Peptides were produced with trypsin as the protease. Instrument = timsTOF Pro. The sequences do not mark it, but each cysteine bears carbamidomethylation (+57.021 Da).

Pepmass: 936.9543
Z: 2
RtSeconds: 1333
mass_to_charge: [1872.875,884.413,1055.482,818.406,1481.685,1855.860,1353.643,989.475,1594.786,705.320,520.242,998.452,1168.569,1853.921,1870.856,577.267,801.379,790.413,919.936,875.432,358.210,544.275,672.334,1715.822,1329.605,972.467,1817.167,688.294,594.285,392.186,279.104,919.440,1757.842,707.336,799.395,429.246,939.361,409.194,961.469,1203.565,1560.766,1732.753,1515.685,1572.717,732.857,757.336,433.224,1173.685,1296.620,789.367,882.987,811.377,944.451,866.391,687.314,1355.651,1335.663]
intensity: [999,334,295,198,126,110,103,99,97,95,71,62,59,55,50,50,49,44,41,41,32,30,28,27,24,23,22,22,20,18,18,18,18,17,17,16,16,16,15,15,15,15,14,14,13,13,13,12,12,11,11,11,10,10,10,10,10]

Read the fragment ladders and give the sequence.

The uncharged mass of the precursor at m/z 936.9543 (2+) is 1871.894 Da.

The y ladder begins at 19.018 (water plus a proton) and is read from the C-terminus:
y? 358.210: +339.192 = residues left unassigned
y? 429.246: +71.036 = A
y? 544.275: +115.029 = D
y? 672.334: +128.059 = possibly Q, or A + G
y? 884.413: +212.079 = possibly D + P
y? 998.452: +114.039 = N
y? 1055.482: +57.030 = G
y? 1168.569: +113.087 = L/I
y? 1296.620: +128.051 = Q
y? 1353.643: +57.023 = G
y? 1481.685: +128.042 = Q
y? 1594.786: +113.101 = L/I
y? 1757.842: +163.056 = Y
MH+ exceeds the last y ion by 115.06, corresponding to D

b ladder, read from the N-terminal end, beginning with a proton (1.007):
b? 392.186: +391.179 = residues left unassigned
b? 520.242: +128.056 = Q
b? 577.267: +57.025 = G
b? 705.320: +128.053 = Q
b? 818.406: +113.086 = L/I
b? 875.432: +57.026 = G
b? 989.475: +114.043 = N
b? 1329.605: +340.130 = residues left unassigned
b? 1515.685: +186.080 = possibly W, or A + D, or E + G
Last b -> MH+ - H2O (whole peptide): 339.21 = residues left unassigned

These singly charged ions give only part of the sequence: DYLQGQLGN<gap 212.079><gap 128.059>DA<gap 339.192>. Mass does not tell L from I, so L stands for either.

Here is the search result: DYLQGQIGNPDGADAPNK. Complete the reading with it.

212.079: PD, 212.080 by calculation
128.059: GA, 128.059 by calculation
339.192: PNK, 339.191 by calculation
Peptide mass: 1871.865 Da (calculated).

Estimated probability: 90%
Peaks accounted for: y3 = 358.210; b3 = 392.186; y4 = 429.246; b4 = 520.242; y5 = 544.275; b5 = 577.267; y7 = 672.334; b6-18 = 687.314; b6-17 = 688.294; b6 = 705.320; y16-17^2 = 789.367; a7 = 790.413; b7-17 = 801.379; b7 = 818.406; y9-18 = 866.391; b8 = 875.432; y9 = 884.413; b9 = 989.475; y10 = 998.452; y11 = 1055.482; y12 = 1168.569; y13 = 1296.620; b13 = 1329.605; y14 = 1353.643; y15 = 1481.685; b15 = 1515.685; y16 = 1594.786; y17 = 1757.842; prec = 1872.875